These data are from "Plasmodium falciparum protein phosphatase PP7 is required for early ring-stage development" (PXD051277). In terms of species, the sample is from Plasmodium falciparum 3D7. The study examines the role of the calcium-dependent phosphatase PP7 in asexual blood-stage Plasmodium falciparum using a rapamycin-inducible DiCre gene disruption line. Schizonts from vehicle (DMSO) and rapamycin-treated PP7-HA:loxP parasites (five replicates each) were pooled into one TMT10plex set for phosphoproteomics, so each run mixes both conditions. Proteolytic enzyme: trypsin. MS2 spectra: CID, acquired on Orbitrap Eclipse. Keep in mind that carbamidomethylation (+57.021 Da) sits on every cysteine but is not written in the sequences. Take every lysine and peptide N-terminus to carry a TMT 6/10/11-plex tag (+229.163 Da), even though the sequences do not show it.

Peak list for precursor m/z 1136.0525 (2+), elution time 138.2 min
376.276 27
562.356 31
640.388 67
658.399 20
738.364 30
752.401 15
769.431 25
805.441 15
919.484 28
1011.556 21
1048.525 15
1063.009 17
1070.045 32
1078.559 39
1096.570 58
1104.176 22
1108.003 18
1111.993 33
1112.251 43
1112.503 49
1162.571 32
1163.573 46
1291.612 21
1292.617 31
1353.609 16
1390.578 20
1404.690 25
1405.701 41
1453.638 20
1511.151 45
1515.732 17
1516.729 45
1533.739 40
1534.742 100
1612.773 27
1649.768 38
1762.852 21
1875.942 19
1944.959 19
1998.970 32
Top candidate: S[Phospho]LLDELENENNEWK, probability 99%
Mods: phosphorylation on S1
Chemical formula: C90[13C]8H154N21[15N]2O36P
Precursor error: +1.4 ppm
Share of listed intensity explained: 37%
Protein: Rhoptry protein (PF3D7_1466900, Q8IKG8)
Order taken from the database: S1-D4, N11-E12
Fragment annotation:
b4-H3PO4: 640.388
y9 M+1: 1405.701
y10: 1533.739
y7: 1162.571
y2: 562.356
y8 M+1: 1292.617
b4: 738.364
y5: 919.484
y1: 376.276
b5-H3PO4: 769.431
y9: 1404.690
b7-H3PO4: 1011.556
y8: 1291.612
y10-H2O: 1515.732
y4: 805.441
y6: 1048.525